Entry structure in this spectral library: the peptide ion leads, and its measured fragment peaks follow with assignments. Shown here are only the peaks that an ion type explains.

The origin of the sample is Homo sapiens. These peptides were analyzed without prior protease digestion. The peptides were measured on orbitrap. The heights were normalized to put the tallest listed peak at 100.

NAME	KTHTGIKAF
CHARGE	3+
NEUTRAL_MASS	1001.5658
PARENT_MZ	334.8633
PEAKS
74.061 | 17 Imm-T; 84.082 | 100 Imm-K-NH3; 86.097 | 11 Imm-L/I; 110.072 | 24 Imm-H; 120.081 | 65 Imm-F
166.086 | 38 y1; 226.119 | 2 b4-NH3++; 237.124 | 6 y2; 350.182 | 9 b3-NH3; 365.220 | 10 y3
367.209 | 2 b3; 370.246 | 8 internal GIKA; 387.218 | 2 y7++; 410.736 | 5 b8-NH3++; 478.301 | 2 y4
508.251 | 5 b5-NH3; 535.325 | 8 y5; 620.356 | 2 b6-H2O; 621.339 | 2 b6-NH3; 636.371 | 5 y6
638.366 | 3 b6; 755.419 | 7 y7-H2O; 856.472 | 23 y8-H2O; 874.479 | 7 y8
Confidence in the match: very high

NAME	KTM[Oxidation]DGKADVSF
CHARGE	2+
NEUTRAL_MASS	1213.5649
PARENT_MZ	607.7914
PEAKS
84.081 | 41 Imm-K-NH3; 101.108 | 4 a1; 120.082 | 7 Imm-F; 166.087 | 19 y1; 212.140 | 2 b2-H2O
213.123 | 2 b2-NH3; 230.151 | 3 b2; 253.119 | 25 y2; 423.692 | 2 b8-NH3++; 492.213 | 2 b4
599.285 | 3 parent-NH3++; 613.331 | 2 b6-CH4SO; 677.327 | 4 b6; 723.371 | 2 y7; 730.354 | 2 b7-H2O
748.364 | 2 b7; 838.394 | 2 y8; 845.381 | 5 b8-H2O; 863.402 | 33 b8; 898.465 | 4 b9-CH4SO
962.459 | 24 b9; 985.430 | 4 y9; 1021.499 | 12 a10; 1031.474 | 7 b10-H2O; 1049.496 | 13 b10
1086.482 | 5 y10; 1214.579 | 100 parent
Confidence in the match: very high

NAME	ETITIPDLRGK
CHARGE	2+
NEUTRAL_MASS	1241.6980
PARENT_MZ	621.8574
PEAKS
86.096 | 27 Imm-L/I; 102.055 | 3 a1; 187.144 | 8 internal TI-CO; 197.128 | 4 internal TI-H2O; 203.102 | 3 a2
213.087 | 14 b2-H2O; 215.139 | 6 internal TI; 231.097 | 9 b2; 326.171 | 11 b3-H2O; 343.202 | 5 y6++
344.181 | 4 b3; 427.221 | 27 b4-H2O; 445.231 | 8 b4; 473.319 | 38 y4; 482.272 | 1 internal PDLR
540.300 | 2 b5-H2O; 588.347 | 2 y5; 668.369 | 2 y6-NH3; 685.400 | 100 y6; 798.479 | 13 y7
899.537 | 28 y8; 1012.611 | 8 y9
Confidence in the match: very high

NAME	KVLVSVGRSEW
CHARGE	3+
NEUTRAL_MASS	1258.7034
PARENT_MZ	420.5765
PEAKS
159.092 | 11 Imm-W; 205.098 | 10 y1; 323.247 | 4 b3-H2O; 341.254 | 10 b3; 412.328 | 4 a4
430.206 | 6 internal GRSE; 440.324 | 11 b4; 499.362 | 3 a5; 509.346 | 11 b5-H2O; 527.357 | 13 b5
616.291 | 15 y5-H2O; 634.298 | 100 y5; 733.361 | 21 y6; 802.387 | 3 y7-H2O; 820.398 | 11 y7
Confidence in the match: very high

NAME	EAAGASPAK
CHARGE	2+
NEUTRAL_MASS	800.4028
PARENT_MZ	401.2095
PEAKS
70.066 | 22 Imm-P; 84.045 | 12 Imm-E-H2O; 84.082 | 14 Imm-K-NH3; 101.072 | 6 internal AG-CO; 102.055 | 20 a1
115.087 | 7 internal AA-CO; 129.066 | 21 internal AG; 129.102 | 65 y1-H2O; 131.081 | 3 internal AS-CO; 143.082 | 4 internal AA
147.113 | 16 y1; 159.077 | 3 internal AS; 169.097 | 3 internal PA; 173.092 | 35 a2; 183.077 | 26 b2-H2O
185.092 | 10 internal SP; 201.087 | 13 b2; 218.149 | 9 y2; 254.114 | 23 b3-H2O; 301.169 | 9 y7++
311.135 | 23 b4-H2O; 315.203 | 62 y3; 455.265 | 3 y5-H2O; 473.268 | 33 y5; 512.280 | 6 y6-H2O
530.294 | 100 y6; 601.330 | 50 y7; 672.363 | 3 y8
Confidence in the match: very high